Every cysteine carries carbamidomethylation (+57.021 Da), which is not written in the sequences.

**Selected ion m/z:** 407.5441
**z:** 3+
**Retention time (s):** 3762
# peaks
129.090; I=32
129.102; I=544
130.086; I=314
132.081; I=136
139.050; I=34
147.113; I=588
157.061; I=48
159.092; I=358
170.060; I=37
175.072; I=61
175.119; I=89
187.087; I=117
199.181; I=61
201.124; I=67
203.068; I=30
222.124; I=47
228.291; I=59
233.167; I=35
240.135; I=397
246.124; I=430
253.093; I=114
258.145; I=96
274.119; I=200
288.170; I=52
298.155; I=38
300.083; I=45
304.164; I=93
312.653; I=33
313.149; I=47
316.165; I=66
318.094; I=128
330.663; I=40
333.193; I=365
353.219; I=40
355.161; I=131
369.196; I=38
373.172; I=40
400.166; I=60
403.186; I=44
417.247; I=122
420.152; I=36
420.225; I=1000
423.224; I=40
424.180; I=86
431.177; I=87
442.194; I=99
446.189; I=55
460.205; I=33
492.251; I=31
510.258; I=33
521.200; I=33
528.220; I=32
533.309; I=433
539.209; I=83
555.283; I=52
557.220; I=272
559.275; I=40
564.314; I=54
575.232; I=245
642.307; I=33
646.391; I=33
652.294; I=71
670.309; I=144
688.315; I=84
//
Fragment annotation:
y1 +K: 147.113
y2 +W: 333.193
y3 +S: 420.225
y4 +I: 533.309
y5 +L: 646.391
b2 +EK: 258.145
b3 +N[Deamidated]: 373.172
b3++: 187.087
b4 +S: 460.205
b5 +D: 575.232
b6 +L: 688.315
y1-H2O: 129.102
y1-NH3: 130.086
y2-NH3: 316.165
b2-H2O: 240.135
b3-H2O: 355.161
b4-H2O: 442.194
b5-H2O: 557.220
b6-H2O: 670.309
N[Deamidated]S-CO internal: 175.072
IS internal: 201.124
N[Deamidated]S internal: 203.068
SW-CO internal: 246.124
SW internal: 274.119
N[Deamidated]SD-H2O internal: 300.083
N[Deamidated]SD internal: 318.094
N[Deamidated]SDL internal: 431.177
KN[Deamidated]SD internal: 446.189
immonium W: 159.092
Best hit: EKN[Deamidated]SDLISWK
Certainty: 0.99
Mods: deamidation on N3
Elemental formula: C54H85N13O19
Theoretical neutral mass: 1219.6085 Da
Explained intensity: 77%
Cleavages seen: 8 of 9
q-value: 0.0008
Order not shown by the fragments: E1-K2

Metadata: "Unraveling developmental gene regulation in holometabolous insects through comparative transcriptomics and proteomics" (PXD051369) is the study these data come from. Sample: Bombyx mori. Recorded for this sample: material: whole animal; time: egg, freshly laid (white); stage: egg. Protein cleavage by trypsin. Measured on Orbitrap Exploris 480 (HCD).